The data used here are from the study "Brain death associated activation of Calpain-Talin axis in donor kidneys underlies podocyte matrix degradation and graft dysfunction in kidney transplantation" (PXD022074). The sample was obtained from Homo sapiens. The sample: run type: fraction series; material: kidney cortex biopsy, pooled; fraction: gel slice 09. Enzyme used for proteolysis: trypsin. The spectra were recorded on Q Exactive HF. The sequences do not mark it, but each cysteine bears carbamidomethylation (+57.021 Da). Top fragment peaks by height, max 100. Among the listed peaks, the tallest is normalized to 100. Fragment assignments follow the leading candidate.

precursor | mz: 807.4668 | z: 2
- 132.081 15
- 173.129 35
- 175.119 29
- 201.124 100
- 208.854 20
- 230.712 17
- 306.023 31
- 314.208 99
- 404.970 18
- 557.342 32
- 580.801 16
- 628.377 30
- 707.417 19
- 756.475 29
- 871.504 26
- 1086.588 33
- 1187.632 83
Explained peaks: 175.119 y1 | 557.342 y5 | 628.377 y6 | 756.475 y7 | 871.504 y8 | 1086.588 y10 | 1187.632 y11 | 707.417 y13^2+ | 201.124 b2 | 314.208 b3 | 173.129 a2
ID: SILLTSQDKAPSVVR - very high, 99%
Mass error: +2.6 ppm | Intensity explained: 82% | Protein match: Ral guanine nucleotide dissociation stimulator-like 3 (RGL3, Q3MIN7) | Protein's organism: Homo sapiens | Order not shown by the fragments: S1-I2, S6-Q7, P11-V14